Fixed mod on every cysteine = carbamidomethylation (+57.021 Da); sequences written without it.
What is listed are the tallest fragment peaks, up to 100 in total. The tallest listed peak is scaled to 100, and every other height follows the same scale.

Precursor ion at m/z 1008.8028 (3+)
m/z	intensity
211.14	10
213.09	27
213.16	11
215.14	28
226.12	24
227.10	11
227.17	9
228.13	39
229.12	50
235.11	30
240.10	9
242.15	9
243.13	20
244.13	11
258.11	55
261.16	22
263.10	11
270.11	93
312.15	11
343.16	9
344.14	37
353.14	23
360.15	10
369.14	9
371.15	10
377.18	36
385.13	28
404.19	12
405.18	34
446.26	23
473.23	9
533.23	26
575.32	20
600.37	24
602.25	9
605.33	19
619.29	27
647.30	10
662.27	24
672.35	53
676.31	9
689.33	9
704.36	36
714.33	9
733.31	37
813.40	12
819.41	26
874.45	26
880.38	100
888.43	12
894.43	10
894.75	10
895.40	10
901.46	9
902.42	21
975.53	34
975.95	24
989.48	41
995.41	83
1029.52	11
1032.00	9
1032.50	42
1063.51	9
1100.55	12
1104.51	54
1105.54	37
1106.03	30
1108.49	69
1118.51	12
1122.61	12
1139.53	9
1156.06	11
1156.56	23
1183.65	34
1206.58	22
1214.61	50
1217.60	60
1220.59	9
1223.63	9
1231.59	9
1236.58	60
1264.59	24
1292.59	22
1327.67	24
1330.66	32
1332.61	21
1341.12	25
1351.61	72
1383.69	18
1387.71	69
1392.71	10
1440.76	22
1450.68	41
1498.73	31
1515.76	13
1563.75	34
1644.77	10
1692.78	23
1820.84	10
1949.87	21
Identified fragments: y3 +NDR at 404.19 | y4 +E at 533.23 | y5 +E at 662.27 | y6 +A at 733.31 | y7 +F at 880.38 | y8 +D at 995.41 | y9 +L at 1108.49 | y10 +K at 1236.58 | y11 +D at 1351.61 | y11^2+ at 676.31 | y12 +V at 1450.68 | y13 +L at 1563.75 | y14 +E at 1692.78 | y15 +Q at 1820.84 | y16 +E at 1949.87 | y17^2+ +L at 1032.00 | y18^2+ +F at 1105.54 | y19^2+ +T at 1156.06 | y20^2+ +T at 1206.58 | y22^2+ +GD at 1292.59 | y23^2+ +P at 1341.12 | b2 +ID at 229.12 | b3 +D at 344.14 | b12 at 1332.61 | y15-NH3^2+ at 902.42 | int DPG at 270.11 | int DDPG at 385.13 | y19^2+ iso1 at 1156.56
Possible identities:
1. IDDPGDTTFLEQELVDKLDFAEENDR, 99%
PTMs: none; Theoretical neutral mass: 3023.3884 Da; Explained intensity: 40%; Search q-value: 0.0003; Order not shown by the fragments: I1-D2, G5-D6, N24-R26

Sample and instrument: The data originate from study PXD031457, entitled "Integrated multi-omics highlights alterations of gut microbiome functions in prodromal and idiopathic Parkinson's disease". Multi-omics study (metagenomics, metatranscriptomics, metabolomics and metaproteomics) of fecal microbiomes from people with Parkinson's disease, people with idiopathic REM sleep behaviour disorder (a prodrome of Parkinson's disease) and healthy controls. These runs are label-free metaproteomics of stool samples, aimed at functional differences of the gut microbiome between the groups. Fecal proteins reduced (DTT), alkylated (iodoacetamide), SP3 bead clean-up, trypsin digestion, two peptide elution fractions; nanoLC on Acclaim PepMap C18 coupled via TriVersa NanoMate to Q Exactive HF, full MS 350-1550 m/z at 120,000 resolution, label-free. Sample details: organism: human gut metagenome; material: feces. The protease used was trypsin. Which instrument? Q Exactive HF.